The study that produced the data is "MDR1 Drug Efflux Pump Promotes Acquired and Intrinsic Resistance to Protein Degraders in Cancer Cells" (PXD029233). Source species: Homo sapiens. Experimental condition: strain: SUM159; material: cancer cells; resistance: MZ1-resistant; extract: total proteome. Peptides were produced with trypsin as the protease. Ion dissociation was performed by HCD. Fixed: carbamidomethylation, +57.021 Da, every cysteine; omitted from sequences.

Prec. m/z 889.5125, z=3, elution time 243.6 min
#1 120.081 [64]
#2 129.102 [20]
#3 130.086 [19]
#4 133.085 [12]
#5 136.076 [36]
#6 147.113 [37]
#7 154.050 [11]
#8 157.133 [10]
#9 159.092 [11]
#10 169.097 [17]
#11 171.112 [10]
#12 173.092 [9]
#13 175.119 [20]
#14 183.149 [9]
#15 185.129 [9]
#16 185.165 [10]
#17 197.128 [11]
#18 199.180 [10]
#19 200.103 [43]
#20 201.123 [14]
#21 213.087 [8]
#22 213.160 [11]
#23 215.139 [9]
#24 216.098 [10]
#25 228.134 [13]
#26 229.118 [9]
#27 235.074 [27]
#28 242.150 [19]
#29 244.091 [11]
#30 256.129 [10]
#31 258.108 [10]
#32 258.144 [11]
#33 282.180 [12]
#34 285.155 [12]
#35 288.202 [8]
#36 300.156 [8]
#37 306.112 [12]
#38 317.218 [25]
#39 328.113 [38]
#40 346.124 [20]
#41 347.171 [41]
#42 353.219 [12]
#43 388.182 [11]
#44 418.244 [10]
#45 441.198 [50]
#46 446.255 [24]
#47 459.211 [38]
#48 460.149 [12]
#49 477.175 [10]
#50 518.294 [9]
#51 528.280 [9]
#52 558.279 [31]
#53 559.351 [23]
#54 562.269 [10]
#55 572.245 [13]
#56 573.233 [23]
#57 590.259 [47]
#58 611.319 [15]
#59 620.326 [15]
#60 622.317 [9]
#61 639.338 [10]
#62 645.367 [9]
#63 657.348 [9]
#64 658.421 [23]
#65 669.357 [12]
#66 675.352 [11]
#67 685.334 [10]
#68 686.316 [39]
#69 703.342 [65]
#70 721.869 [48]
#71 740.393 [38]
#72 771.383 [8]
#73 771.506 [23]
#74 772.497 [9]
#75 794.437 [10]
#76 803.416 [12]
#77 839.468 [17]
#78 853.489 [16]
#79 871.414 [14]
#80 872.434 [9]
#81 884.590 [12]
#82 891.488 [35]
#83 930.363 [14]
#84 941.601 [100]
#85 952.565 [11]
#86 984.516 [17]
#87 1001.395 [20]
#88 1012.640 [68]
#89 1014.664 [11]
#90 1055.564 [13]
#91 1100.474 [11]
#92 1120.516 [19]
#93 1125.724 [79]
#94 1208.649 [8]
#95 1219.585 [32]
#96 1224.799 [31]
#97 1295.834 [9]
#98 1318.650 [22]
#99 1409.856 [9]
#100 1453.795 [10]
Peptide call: SM[+15.9949]AGNIIPAIATTNAVIAGLIVLEGLK, high, 99%
PTMs: oxidation on M2 | Calculated mass: 2665.5088 Da | Precursor error: +2.6 ppm | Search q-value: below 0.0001 | Protein: SUMO-activating enzyme subunit 2 (UBA2, Q9UBT2) | Residues: 378-404 | Organism: Homo sapiens
Ion assignments: 941.601: y9; 1125.724: y11; 1012.640: y10; 703.342: b7; 590.259: b6; 686.316: b7-NH3; 147.113: y1; 1224.799: y12; 235.074: b2; 317.218: y3; 446.255: y4; 559.351: y5; 771.506: y7; 573.233: b6-NH3; 658.421: y6; 129.102: y1-H2O; 242.150: internal-IAG; 130.086: y1-NH3; 984.516: b10; 572.245: b6-H2O; 1055.564: b11; 282.180: internal-IPA; 306.112: b3; 460.149: b5-NH3; 285.155: internal-GNI; 884.590: y8; 353.219: internal-PAIA; 675.352: a7; 388.182: internal-ATTN; 685.334: b7-H2O; 477.175: b5; 562.269: a6; 1409.856: y14; 1295.834: y13; 300.156: internal-LEG